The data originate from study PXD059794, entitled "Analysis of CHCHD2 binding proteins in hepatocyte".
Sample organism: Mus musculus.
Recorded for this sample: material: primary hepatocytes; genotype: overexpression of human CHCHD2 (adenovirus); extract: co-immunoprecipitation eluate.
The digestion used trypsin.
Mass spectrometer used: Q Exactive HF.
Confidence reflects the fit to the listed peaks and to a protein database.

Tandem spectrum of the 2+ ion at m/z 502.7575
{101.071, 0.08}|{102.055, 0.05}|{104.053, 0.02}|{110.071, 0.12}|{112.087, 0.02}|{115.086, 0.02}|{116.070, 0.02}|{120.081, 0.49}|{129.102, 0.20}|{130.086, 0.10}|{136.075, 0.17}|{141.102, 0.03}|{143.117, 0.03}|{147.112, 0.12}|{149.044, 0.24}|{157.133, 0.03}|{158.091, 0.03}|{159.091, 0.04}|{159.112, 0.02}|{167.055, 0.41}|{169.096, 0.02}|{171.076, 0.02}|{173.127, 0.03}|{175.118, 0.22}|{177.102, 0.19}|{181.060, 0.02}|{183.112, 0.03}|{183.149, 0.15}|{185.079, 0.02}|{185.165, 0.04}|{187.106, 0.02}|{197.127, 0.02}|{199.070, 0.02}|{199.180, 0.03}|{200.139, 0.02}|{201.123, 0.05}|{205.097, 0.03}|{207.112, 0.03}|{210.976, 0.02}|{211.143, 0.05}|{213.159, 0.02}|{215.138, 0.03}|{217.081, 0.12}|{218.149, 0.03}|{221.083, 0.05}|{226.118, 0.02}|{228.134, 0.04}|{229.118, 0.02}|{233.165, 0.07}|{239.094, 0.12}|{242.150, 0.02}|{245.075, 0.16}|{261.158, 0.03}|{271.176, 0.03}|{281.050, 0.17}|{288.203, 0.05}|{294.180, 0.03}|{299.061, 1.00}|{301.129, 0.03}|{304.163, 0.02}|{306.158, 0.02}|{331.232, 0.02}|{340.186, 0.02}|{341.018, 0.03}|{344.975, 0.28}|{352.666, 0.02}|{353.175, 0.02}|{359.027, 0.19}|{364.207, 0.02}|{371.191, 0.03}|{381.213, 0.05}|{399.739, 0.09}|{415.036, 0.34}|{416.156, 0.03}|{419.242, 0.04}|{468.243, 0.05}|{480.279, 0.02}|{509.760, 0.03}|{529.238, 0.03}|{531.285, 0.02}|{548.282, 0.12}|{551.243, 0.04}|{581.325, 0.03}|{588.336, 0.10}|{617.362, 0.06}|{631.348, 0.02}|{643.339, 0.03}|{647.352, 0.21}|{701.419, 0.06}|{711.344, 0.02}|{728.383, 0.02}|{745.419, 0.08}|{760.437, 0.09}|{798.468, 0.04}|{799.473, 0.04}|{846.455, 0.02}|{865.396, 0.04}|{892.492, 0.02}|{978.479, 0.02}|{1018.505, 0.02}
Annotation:
mz,ion
102.055,imm E
104.053,imm M
112.087,imm R-NH3
158.091,y1-NH3
175.118,y1
217.081,a2
245.075,b2
271.176,y2-NH3
288.203,y2
419.242,y3
548.282,y4
647.352,y5
760.437,y6
What it could be:
- DEIVEMIR (90%)
Monoisotopic mass: 1003.5008 Da | Bond coverage: 6 of 7 | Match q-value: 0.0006 | Source protein: Unconventional myosin-XVIIIa (Myo18a, Q9JMH9) | Residues: 290-297 | Precursor neutral mass: 1003.500 Da | Order not shown by the fragments: D1-E2
Probably co-isolated: GFPIEQLAK, 2+, precursor 501.78. Ions: y1 147.112, b2 205.097, y2 218.149, y3 331.232, y5 588.336, y6 701.419, y7 798.468